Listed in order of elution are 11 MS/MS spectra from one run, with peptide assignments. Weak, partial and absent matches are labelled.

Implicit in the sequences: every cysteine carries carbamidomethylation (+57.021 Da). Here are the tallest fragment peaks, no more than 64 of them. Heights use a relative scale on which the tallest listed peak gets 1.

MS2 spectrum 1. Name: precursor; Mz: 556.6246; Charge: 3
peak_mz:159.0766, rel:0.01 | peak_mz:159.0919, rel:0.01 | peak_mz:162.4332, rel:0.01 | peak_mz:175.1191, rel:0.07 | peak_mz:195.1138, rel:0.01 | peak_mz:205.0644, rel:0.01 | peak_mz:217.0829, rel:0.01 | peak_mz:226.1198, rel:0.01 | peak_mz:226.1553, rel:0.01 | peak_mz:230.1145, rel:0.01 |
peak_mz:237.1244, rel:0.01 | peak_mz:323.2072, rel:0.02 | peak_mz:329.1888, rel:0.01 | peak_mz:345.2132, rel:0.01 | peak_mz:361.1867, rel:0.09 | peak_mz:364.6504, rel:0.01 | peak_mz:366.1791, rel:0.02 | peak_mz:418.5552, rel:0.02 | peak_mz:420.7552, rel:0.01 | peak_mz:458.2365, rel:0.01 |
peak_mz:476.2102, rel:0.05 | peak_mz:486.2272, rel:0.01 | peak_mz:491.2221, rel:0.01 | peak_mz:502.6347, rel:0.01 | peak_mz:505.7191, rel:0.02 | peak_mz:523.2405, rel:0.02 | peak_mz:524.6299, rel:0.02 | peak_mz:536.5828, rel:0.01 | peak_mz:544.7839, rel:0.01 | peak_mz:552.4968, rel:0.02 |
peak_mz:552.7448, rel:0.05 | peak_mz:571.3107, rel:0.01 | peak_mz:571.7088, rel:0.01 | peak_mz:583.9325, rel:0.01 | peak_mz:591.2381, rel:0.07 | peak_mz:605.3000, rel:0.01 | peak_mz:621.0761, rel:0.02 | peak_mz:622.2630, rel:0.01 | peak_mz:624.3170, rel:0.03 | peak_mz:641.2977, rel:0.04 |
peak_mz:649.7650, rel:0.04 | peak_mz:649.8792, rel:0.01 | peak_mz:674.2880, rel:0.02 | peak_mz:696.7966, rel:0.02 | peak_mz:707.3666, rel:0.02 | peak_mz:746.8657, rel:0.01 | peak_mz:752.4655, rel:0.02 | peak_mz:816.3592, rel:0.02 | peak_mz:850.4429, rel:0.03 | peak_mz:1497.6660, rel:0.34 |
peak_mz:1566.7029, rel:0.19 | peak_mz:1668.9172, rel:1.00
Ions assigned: y3 at 345.2132, y7 at 850.4429, y10^2+ at 571.3107, b2 at 205.0644, b6 at 624.3170, b7^2+ at 361.1867, b9^2+ at 458.2365, y7-H3PO4 at 752.4655
Peptide: M[Oxidation]GPPKPPPPKVT[Phospho]PTK, probable
Mods: oxidation on M1 and phosphorylation on T12; Backbone bonds with an ion: 7 of 14; Stretches of unproven order: M1-G2, P3-K5, K10-T12, P13-K15
Apparently also in the isolation window: AREESWGPPRDTDHDDGER (4+, m/z 557.00): y1 at 175.1191, y4 at 476.2102, b4 at 486.2272, y5 at 591.2381, b7 at 816.3592, b13 at 1497.6660

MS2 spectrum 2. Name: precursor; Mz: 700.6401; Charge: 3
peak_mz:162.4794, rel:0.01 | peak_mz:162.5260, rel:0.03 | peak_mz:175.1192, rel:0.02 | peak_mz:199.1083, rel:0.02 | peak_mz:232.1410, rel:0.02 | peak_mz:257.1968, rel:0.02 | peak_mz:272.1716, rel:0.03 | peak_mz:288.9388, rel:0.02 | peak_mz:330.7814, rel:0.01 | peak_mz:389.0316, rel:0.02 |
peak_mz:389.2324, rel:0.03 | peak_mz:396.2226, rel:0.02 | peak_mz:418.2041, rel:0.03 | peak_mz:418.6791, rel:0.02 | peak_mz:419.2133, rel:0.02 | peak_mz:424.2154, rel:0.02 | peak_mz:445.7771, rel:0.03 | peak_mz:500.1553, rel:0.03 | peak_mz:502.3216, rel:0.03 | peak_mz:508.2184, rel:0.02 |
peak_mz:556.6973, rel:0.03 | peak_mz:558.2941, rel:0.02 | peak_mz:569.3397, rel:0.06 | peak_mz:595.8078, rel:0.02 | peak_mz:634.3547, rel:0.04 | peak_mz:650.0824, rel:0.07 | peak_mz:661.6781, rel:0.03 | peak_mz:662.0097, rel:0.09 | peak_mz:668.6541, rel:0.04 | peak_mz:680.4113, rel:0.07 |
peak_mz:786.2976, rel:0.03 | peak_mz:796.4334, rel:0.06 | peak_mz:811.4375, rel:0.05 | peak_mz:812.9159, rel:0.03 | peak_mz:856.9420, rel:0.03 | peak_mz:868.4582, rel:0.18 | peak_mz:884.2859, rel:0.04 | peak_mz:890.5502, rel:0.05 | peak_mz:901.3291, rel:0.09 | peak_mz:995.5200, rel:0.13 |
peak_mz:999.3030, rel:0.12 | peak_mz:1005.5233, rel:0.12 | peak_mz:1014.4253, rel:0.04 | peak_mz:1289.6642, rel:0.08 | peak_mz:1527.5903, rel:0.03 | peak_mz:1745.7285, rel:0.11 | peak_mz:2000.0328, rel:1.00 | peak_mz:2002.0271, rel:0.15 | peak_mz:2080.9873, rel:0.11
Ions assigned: y1 at 175.1192, y2 at 232.1410, y4 at 418.2041, b2 at 257.1968, b7 at 680.4113, b8^2+ at 389.2324, b9 at 890.5502, b9^2+ at 445.7771, b10^2+ at 502.3216, y8-H3PO4 at 884.2859, y9-H3PO4 at 999.3030, y9-H3PO4^2+ at 500.1553, y10-H3PO4^2+ at 556.6973, y17-H3PO4 at 1745.7285
Peptide: KKPPASAPILDS[Phospho]DS[Phospho]DGEGR, confident
Mods: phosphorylation on S12 and phosphorylation on S14; Backbone bonds with an ion: 8 of 18; Stretches of unproven order: P3-A7, D11-D15, G16-E17

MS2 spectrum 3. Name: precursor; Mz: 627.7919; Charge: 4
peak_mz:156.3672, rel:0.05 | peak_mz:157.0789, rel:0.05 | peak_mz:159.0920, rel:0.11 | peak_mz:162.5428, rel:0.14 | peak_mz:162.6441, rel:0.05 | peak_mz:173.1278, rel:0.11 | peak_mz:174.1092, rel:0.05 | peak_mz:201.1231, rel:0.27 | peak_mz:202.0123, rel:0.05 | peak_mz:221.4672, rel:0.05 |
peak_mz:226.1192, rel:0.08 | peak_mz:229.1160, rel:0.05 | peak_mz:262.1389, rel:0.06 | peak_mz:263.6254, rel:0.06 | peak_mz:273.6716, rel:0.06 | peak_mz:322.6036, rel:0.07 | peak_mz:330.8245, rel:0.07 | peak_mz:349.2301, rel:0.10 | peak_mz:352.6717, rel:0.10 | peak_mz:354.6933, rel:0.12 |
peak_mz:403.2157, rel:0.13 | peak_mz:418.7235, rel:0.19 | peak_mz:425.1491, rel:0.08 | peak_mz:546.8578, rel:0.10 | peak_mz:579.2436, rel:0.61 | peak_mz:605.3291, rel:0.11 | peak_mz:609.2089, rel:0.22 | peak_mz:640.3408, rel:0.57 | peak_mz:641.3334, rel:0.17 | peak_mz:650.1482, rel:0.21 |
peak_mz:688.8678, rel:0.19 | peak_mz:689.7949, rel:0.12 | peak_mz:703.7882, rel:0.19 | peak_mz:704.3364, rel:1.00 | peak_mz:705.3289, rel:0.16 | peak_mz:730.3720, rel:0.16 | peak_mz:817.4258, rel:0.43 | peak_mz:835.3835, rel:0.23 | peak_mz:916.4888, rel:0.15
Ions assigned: y7 at 704.3364, y7^2+ at 352.6717, y8 at 817.4258, y9 at 916.4888, b2 at 201.1231, b13^2+ at 703.7882, y7-CH4SO at 640.3408, a2 at 173.1278, int. PAG at 226.1192, imm. W at 159.0920
Peptide: LSSESHHGGS[Phospho]PIHWVLPAGM[Oxidation]NAK, possible; LSS[Phospho]ESHHGGSPIHWVLPAGM[Oxidation]NAK, unlikely; LSSES[Phospho]HHGGSPIHWVLPAGM[Oxidation]NAK, unlikely
Too few site-determining ions to place the modification firmly.
From protein: YTH domain-containing family protein (LOC113084905, A0A6P6NQT5); Location: 397-419

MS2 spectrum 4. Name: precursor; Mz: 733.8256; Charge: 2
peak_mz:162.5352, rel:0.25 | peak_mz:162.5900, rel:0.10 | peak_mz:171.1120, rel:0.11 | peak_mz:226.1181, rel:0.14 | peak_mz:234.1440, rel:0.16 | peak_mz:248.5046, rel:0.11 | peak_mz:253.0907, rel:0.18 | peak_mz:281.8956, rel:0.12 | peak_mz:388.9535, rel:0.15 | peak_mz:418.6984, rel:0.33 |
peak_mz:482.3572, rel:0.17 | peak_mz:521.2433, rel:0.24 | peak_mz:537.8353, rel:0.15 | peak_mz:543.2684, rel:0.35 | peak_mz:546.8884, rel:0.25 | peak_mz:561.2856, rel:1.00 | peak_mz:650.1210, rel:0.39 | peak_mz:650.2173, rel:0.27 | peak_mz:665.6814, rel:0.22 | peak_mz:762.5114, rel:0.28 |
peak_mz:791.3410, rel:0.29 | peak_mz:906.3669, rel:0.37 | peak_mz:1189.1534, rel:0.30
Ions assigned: y2 at 234.1440, y5 at 561.2856, y9^2+ at 521.2433, b6 at 791.3410, b7 at 906.3669, int. HD at 253.0907
Peptide: DFYHDLDPTESK, probable
Mods: none; Backbone bonds with an ion: 4 of 11; Stretches of unproven order: D1-Y3, H4-L6, P8-E10, S11-K12

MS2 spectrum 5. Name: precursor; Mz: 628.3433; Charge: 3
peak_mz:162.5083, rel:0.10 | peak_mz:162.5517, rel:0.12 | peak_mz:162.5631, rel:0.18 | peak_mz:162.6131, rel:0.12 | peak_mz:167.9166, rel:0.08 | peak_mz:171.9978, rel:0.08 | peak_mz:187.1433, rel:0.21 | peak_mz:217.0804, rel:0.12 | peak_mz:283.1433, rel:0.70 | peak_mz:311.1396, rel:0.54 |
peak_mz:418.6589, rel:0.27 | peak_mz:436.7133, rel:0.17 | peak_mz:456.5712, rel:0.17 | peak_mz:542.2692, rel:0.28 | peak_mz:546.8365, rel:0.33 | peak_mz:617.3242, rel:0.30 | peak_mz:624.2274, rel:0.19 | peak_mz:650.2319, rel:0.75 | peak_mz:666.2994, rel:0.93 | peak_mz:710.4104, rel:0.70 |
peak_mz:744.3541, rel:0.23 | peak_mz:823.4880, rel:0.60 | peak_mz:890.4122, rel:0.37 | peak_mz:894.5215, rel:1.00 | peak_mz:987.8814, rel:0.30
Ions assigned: y6 at 710.4104, y7 at 823.4880, y8 at 894.5215, b2 at 217.0804, b8 at 890.4122, b8-H2O^2+ at 436.7133
Peptide: SEKPPTYSVALTYSVIK, probable
Mods: none; Backbone bonds with an ion: 5 of 16; From protein: Thyrotropin-releasing hormone receptor (trhra, A0A6P6R1P3); Location: 339-355; Stretches of unproven order: S1-E2, K3-S8, T12-K17

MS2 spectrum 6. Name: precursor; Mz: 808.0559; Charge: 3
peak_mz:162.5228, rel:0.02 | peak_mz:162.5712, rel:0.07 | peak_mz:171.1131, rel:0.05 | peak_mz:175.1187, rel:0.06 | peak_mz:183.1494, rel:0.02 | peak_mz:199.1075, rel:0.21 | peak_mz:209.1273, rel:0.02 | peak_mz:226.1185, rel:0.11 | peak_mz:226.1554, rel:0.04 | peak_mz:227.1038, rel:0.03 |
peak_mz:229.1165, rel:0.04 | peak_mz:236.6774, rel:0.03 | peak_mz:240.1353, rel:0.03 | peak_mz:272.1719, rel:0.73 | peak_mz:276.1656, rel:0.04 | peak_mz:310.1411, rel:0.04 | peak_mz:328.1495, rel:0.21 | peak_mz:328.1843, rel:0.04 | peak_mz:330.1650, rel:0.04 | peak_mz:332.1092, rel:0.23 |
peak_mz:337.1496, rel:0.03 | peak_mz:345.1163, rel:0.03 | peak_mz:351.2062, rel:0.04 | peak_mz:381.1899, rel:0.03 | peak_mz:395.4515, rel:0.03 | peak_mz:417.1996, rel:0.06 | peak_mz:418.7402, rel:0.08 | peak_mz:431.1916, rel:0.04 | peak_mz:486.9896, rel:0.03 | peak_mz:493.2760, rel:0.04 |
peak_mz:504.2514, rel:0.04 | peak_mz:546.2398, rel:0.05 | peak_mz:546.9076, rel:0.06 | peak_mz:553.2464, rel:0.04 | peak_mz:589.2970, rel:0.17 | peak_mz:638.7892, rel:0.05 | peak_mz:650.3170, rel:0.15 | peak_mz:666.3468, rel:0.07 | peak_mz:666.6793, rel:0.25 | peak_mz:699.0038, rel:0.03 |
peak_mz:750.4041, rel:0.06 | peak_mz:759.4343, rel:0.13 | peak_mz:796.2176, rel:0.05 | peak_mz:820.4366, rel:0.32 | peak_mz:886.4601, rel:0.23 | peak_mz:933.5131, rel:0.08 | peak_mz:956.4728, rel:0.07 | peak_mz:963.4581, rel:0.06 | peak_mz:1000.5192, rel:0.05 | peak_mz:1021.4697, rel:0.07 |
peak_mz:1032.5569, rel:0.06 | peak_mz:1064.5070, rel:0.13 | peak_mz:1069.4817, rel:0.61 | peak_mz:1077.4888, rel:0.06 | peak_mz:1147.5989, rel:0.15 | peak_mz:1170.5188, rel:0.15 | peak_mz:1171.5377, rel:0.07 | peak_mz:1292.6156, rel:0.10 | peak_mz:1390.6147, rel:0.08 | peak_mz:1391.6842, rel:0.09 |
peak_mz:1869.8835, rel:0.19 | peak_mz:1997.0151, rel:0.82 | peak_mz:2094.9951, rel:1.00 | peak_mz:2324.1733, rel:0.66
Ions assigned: y1 at 175.1187, y2 at 272.1719, y11 at 1390.6147, y16 at 1869.8835, y18 at 2094.9951, y18^3+ at 699.0038, b2 at 199.1075, b3 at 328.1495, b9 at 933.5131, b10 at 1032.5569, b11 at 1147.5989, y4-H3PO4 at 504.2514, y8-H3PO4 at 963.4581, y9-H3PO4 at 1064.5070, y10-H3PO4^2+ at 589.2970, y11-H3PO4 at 1292.6156, y12-H3PO4 at 1391.6842, y16-H3PO4^2+ at 886.4601, y18-H3PO4 at 1997.0151, b3-H2O at 310.1411, a2 at 171.1131, int. PQ at 226.1185, int. PE at 227.1038, int. DI at 229.1165, int. IVD at 328.1843, int. DIT at 330.1650, int. DITS at 417.1996, int. PQGPI at 493.2760
Peptide: TPEPQGPIIVDITSDKEYS[Phospho]PR, confident
Mods: phosphorylation on S19; Backbone bonds with an ion: 8 of 20; From protein: Microtubule-associated protein 1B (LOC113076140, A0A6P6N644); Location: 1206-1226; Stretches of unproven order: T1-P2, P4-Q5, G6-I9, I12-S19

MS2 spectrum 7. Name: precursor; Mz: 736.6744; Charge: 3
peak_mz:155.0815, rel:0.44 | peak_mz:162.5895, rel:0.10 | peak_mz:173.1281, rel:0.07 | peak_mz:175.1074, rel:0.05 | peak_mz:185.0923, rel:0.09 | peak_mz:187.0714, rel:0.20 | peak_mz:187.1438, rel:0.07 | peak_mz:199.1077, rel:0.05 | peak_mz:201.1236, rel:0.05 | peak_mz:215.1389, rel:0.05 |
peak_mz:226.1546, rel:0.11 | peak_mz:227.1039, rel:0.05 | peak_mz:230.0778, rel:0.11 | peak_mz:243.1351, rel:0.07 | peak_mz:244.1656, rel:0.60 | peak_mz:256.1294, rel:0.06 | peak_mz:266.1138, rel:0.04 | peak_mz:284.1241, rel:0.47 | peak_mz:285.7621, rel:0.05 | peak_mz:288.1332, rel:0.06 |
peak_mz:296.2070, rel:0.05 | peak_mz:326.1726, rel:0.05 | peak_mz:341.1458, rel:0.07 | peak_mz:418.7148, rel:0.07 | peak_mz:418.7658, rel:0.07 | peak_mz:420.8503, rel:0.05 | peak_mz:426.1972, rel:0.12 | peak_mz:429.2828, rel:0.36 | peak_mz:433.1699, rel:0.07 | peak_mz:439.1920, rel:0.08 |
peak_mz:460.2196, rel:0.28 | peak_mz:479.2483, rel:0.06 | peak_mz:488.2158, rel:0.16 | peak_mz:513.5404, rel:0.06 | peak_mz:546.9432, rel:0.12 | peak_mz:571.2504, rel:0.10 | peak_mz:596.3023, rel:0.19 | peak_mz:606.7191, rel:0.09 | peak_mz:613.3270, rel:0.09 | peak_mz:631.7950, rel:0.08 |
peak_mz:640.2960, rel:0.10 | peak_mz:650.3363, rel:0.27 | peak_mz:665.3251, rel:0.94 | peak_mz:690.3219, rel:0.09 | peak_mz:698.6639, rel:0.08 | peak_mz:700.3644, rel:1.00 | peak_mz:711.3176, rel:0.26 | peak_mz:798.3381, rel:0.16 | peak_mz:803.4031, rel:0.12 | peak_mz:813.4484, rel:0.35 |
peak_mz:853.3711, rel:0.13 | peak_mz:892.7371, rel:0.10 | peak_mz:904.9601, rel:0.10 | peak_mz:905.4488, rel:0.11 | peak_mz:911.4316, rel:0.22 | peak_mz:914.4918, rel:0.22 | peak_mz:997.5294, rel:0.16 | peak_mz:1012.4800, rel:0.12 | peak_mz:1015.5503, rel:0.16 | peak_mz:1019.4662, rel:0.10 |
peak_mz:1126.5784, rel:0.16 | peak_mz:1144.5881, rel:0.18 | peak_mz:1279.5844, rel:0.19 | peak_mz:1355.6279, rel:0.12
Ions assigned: y2 at 244.1656, y4 at 429.2828, y6 at 711.3176, y7 at 798.3381, y8 at 911.4316, y9 at 1012.4800, y12 at 1355.6279, b2 at 155.0815, b3 at 284.1241, b4 at 341.1458, b5 at 488.2158, b7 at 690.3219, b8 at 853.3711, y2-H2O at 226.1546, y6-H3PO4 at 613.3270, y7-H3PO4 at 700.3644, y8-H3PO4 at 813.4484, y9-H3PO4 at 914.4918, y10-H3PO4 at 1015.5503, y11-H3PO4 at 1144.5881, b3-H2O at 266.1138, b6-H2O at 571.2504, b12-H2O at 1279.5844, a3 at 256.1294, a5 at 460.2196, int. LS-CO at 173.1281, int. EG at 187.0714, int. TL-CO at 187.1438, int. PE-CO at 199.1077, int. LS at 201.1236, int. TL at 215.1389, int. PE at 227.1039, int. LE at 243.1351, int. TTYL at 479.2483
Peptide: GPEGFTTYLETTLSS[Phospho]DGKPK, probable
Mods: phosphorylation on S15; Backbone bonds with an ion: 12 of 19; From protein: Nitric oxide synthase (nos1, A0A6P6MYJ1); Location: 99-118; Stretches of unproven order: G1-P2, L9-T11, S15-D16, G17-K18, P19-K20

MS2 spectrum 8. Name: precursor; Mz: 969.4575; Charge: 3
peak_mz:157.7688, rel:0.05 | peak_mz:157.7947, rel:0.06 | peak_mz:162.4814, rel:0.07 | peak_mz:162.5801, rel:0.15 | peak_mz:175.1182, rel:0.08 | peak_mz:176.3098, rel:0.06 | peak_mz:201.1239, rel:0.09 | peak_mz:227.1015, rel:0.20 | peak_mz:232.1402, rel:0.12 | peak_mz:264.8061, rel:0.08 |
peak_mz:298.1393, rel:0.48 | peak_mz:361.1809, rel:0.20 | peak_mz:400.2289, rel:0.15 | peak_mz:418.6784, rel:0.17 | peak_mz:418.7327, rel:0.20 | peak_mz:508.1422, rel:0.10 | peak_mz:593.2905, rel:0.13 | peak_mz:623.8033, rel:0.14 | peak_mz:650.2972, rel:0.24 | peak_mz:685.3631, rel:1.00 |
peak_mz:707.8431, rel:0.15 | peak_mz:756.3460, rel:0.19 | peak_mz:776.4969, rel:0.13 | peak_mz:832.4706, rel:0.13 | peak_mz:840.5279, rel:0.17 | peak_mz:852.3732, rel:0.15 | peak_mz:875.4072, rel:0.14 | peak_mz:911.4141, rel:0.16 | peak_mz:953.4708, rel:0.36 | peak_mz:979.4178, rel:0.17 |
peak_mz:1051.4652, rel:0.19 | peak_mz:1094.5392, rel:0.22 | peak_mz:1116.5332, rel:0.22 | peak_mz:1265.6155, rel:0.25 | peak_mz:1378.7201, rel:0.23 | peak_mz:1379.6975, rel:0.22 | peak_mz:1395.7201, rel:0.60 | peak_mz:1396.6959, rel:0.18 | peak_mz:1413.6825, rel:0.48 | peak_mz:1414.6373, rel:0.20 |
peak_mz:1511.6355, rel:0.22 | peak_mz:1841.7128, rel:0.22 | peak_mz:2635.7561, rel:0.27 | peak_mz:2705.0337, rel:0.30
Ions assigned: y1 at 175.1182, y2 at 232.1402, y3 at 361.1809, y6 at 685.3631, y7 at 852.3732, y9 at 1051.4652, y13 at 1511.6355, b2 at 201.1239, b10 at 1094.5392, b13 at 1395.7201, y9-H3PO4 at 953.4708, y10-H3PO4 at 1116.5332, y13-H3PO4 at 1413.6825, b12-NH3 at 1265.6155, int. PE at 227.1015, int. PEA at 298.1393
Peptide: SLIDSLHEQASTLPEAYAQS[Phospho]PQVEGR, probable
Mods: phosphorylation on S20; Backbone bonds with an ion: 9 of 25; From protein: Spectrin beta chain (LOC113049591, A0A6P6K9R4); Location: 801-826; Stretches of unproven order: S1-L2, I3-A10, S11-L13, P14-Y17, A18-Q19, P21-V23

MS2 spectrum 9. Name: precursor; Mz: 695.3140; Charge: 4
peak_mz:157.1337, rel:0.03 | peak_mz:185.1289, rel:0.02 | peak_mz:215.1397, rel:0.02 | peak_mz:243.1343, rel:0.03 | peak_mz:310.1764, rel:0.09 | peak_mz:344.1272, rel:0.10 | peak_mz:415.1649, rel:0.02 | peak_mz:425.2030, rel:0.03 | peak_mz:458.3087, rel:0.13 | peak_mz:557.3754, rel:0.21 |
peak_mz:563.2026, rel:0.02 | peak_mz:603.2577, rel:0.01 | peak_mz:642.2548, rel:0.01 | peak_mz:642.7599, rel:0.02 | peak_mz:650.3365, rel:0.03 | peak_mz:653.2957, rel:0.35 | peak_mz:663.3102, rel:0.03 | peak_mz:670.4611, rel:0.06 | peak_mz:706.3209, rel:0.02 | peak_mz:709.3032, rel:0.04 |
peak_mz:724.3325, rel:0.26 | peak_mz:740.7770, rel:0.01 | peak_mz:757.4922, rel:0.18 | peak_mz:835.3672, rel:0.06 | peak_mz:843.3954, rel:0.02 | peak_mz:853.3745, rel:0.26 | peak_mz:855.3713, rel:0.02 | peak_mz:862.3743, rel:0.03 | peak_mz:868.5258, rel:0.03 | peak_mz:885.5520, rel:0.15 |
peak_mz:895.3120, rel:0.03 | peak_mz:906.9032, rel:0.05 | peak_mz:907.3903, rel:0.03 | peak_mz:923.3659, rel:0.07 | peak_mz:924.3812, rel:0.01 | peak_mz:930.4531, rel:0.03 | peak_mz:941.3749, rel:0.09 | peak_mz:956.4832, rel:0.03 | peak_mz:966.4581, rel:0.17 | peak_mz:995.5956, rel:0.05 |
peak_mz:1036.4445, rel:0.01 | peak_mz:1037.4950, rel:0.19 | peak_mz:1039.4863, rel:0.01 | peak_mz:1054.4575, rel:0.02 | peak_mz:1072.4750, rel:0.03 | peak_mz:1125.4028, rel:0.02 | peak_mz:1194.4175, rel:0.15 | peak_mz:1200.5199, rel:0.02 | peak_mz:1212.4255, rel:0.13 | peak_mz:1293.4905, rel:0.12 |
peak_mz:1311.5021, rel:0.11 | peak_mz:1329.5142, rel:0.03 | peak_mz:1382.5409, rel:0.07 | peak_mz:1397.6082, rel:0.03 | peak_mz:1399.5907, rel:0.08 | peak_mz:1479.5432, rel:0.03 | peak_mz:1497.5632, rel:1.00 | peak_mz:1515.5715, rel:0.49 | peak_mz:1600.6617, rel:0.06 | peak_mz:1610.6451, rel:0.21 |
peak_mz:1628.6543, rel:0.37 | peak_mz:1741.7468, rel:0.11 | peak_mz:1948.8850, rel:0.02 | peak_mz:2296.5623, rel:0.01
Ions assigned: y2 at 310.1764, y3 at 425.2030, y5 at 653.2957, y6 at 724.3325, y7 at 853.3745, y8 at 966.4581, y9 at 1037.4950, b11 at 1329.5142, b13 at 1515.5715, b14 at 1628.6543, b15 at 1741.7468, y6-H2O at 706.3209, y7-H2O at 835.3672, b7-H2O at 895.3120, b9-H2O at 1125.4028, b9-H2O^2+ at 563.2026, b10-H2O at 1212.4255, b11-H2O at 1311.5021, b12-H2O at 1382.5409, b13-H2O at 1497.5632, b13-H3PO4^2+ at 709.3032, b14-H2O at 1610.6451, b15-H2O^2+ at 862.3743, a14 at 1600.6617, int. LA-CO at 157.1337, int. LA at 185.1289, int. LE-CO at 215.1397, int. LE at 243.1343, int. PMD at 344.1272, int. APMD at 415.1649
Peptide: EHS[Phospho]NEHVTESVADLLALEAPMDYK, probable
Mods: phosphorylation on S3; Backbone bonds with an ion: 10 of 23; Stretches of unproven order: E1-V11, A12-D13, P20-M21, Y23-K24

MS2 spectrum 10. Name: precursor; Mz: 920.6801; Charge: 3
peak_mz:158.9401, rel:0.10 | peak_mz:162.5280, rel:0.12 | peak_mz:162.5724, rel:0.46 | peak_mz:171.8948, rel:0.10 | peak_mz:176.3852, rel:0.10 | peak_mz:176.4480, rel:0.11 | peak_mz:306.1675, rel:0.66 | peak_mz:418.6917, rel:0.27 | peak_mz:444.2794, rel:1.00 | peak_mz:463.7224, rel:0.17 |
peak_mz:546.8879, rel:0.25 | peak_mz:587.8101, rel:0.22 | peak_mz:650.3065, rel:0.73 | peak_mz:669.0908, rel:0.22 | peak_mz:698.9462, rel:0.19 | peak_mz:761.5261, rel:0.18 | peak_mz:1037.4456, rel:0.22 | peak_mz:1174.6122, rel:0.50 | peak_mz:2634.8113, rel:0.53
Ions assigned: y4 at 444.2794, y10 at 1174.6122, y10^2+ at 587.8101
Peptide: [Gln->pyro-Glu]-QGSIDS[Phospho]DMEDS[Phospho]DYPYNENIPSIK, unlikely; [Gln->pyro-Glu]-QGS[Phospho]IDSDMEDS[Phospho]DYPYNENIPSIK, unlikely; [Gln->pyro-Glu]-QGS[Phospho]IDS[Phospho]DMEDSDYPYNENIPSIK, unlikely; [Gln->pyro-Glu]-QGSIDSDMEDS[Phospho]DY[Phospho]PYNENIPSIK, unlikely
Too few site-determining ions to place the modification firmly.

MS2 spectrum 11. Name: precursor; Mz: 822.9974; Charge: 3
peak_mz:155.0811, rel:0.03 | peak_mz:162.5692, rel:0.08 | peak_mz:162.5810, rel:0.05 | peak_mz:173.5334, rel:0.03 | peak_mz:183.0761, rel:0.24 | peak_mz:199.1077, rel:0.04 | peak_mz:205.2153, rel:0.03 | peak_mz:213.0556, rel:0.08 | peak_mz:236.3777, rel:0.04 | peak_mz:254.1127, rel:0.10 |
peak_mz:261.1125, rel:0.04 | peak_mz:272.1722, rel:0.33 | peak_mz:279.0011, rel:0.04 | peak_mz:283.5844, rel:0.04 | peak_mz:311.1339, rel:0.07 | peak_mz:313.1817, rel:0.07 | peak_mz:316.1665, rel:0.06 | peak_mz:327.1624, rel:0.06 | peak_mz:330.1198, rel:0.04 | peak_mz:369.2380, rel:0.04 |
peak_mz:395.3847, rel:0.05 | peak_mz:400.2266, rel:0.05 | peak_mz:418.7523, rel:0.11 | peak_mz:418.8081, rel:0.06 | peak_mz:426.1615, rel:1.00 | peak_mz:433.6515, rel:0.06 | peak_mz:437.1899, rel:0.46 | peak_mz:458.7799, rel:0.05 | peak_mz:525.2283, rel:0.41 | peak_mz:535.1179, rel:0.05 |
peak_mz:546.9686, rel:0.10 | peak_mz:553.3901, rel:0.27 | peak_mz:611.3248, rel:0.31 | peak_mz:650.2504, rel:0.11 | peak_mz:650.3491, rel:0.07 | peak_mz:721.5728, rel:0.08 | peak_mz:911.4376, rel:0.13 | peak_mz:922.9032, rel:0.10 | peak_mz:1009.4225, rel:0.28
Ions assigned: y2 at 272.1722, y3 at 400.2266, y5 at 611.3248, y9 at 1009.4225, y16^2+ at 922.9032, y9-H3PO4 at 911.4376, b2-H3PO4 at 183.0761, b3-H3PO4 at 254.1127, b4-H3PO4 at 311.1339, b5-H3PO4 at 426.1615, b6-H3PO4 at 525.2283, int. PAF at 316.1665
Peptide: [Acetyl]-S[Phospho]AAGDVPAFFQNMGSSS[Phospho]PNQPR, likely; [Acetyl]-S[Phospho]AAGDVPAFFQNMGSS[Phospho]SPNQPR, unlikely; [Acetyl]-S[Phospho]AAGDVPAFFQNMGS[Phospho]SSPNQPR, unlikely
Too few site-determining ions to place the modification firmly.

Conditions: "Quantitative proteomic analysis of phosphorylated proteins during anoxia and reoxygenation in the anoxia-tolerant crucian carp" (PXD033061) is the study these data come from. Sample: Carassius carassius. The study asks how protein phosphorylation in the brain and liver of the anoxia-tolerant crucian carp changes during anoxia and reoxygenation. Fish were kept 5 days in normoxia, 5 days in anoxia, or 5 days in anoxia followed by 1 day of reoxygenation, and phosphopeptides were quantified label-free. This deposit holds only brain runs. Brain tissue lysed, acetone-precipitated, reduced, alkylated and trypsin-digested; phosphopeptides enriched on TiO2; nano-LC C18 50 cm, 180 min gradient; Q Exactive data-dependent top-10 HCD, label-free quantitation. The digestion used trypsin. The spectra were recorded on Q Exactive.